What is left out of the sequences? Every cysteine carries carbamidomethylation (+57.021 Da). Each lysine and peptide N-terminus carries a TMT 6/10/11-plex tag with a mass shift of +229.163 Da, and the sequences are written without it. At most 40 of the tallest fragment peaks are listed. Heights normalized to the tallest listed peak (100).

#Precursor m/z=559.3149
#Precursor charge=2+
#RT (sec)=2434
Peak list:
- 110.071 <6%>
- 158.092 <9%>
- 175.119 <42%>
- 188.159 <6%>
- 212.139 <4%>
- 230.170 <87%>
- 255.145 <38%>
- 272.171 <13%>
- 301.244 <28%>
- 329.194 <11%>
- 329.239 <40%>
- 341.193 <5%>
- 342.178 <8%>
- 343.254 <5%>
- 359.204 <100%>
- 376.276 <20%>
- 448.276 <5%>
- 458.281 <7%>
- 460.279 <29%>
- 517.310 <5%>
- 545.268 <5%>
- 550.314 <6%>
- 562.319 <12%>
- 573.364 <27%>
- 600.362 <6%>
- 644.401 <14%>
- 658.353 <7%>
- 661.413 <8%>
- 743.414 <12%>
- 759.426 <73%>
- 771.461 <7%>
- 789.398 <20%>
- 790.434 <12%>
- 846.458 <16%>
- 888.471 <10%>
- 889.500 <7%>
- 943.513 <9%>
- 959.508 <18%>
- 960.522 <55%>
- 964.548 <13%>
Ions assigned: y1 +R at 175.119 | y2 +P at 272.171 | y3 +S at 359.204 | y5 +AD at 545.268 | y6 +L at 658.353 | y7 +M at 789.398 | b1 +V at 329.239 | b2 +M at 460.279 | b3 +L at 573.364 | b4 +A at 644.401 | b5 +D at 759.426 | b6 +S at 846.458 | b7 +P at 943.513 | y1-NH3 at 158.092 | y2-NH3 at 255.145 | y3-H2O at 341.193 | y3-NH3 at 342.178 | a1 at 301.244 | precursor-H2O^2 at 550.314 | tag ion at 230.170
Putative IDs:
* VMLADSPR (secure)
Modified residues: only the fixed ones
Calculated monoisotopic mass: 1116.6164 Da
Backbone bonds with an ion: 7 of 7
Neutral mass: 1116.615 Da
Residues whose order the peaks leave open: none

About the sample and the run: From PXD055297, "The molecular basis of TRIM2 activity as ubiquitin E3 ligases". Species listed for the study: Homo sapiens and Mus musculus. Conditions of this sample: method: TMT isobaric labelling, high pH reversed-phase fractionation, nanoLC-MS/MS DDA; fraction: fraction 11. Proteins were cut into peptides with trypsin. Method used for fragmentation: HCD.